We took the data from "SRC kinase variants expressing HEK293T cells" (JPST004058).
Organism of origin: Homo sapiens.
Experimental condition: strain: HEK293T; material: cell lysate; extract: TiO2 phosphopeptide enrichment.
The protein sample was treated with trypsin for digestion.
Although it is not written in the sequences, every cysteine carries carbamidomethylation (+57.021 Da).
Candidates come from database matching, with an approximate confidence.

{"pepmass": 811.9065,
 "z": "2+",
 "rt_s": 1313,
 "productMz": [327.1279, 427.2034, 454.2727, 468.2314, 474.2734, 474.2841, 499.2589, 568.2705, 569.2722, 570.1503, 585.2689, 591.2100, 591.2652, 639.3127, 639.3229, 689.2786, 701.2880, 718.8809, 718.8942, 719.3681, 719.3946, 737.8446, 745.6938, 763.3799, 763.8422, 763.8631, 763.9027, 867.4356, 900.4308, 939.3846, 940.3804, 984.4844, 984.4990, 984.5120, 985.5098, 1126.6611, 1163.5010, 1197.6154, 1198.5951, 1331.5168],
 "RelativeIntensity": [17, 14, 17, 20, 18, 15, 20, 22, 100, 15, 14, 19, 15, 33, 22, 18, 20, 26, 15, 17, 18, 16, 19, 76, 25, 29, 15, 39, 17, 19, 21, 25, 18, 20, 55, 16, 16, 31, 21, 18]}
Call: GEPAAAAAPEAGASPVEK
Match confidence: about even
Precursor neutral mass: 1621.798 Da
Peaks accounted for: 984.4990 is y10, 1197.6154 is y13, 718.8809 is y16^2, 568.2705 is b7, 639.3127 is b8, 454.2727 is y4-H2O